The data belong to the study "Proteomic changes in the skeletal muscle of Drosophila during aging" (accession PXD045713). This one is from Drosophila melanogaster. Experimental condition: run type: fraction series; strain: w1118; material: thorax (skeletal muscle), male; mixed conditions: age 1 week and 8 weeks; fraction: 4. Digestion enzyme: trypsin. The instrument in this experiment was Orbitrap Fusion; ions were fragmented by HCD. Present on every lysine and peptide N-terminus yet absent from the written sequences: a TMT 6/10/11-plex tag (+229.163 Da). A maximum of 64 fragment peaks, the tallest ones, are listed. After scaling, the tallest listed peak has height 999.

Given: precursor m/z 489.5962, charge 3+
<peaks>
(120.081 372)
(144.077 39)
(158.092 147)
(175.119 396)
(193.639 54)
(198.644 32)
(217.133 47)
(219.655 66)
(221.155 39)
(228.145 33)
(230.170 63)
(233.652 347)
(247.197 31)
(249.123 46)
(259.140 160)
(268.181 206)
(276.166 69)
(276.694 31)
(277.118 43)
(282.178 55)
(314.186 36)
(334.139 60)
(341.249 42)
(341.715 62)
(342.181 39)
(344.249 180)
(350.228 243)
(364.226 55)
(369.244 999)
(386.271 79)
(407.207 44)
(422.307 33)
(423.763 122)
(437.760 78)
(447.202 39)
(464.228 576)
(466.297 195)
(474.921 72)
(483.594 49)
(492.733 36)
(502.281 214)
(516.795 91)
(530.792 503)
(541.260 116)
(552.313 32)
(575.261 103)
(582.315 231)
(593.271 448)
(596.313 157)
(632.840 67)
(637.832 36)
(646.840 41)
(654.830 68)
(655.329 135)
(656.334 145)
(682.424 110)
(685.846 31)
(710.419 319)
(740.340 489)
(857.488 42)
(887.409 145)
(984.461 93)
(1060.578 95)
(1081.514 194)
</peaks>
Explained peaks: imm. F (120.08), y1-17 (158.09), y1 (175.12), b1(2+) (193.64), intact tag (230.17), b2-17(2+) (233.65), internal FE-28 (249.12), y2-17 (259.14), y2 (276.17), internal FE (277.12), b3-17(2+) (282.18), internal FEG (334.14), internal PPF (342.18), b4(2+) (364.23), b1 (386.27), y3 (407.21), b5(2+) (437.76), y4-17 (447.20), y4 (464.23), b2-17 (466.30), p-18(3+) (483.59), y8(2+) (492.73), b6(2+) (502.28), b7(2+) (530.79), y9(2+) (541.26), y5-18 (575.26), y5 (593.27), b8(2+) (596.31), b9-18(2+) (637.83), b9(2+) (646.84), b4-17 (710.42), y6 (740.34), b5-17 (857.49), y7 (887.41), y8 (984.46), b7 (1060.58), y9 (1081.51)
Candidates:
  RPPFFEGMTR [near certain, 99%]
Modified residues: only the fixed ones; Precursor mass error: -2.4 ppm; Intensity explained: 65%; Bond coverage: 9 of 9; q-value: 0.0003; Order not shown by the fragments: none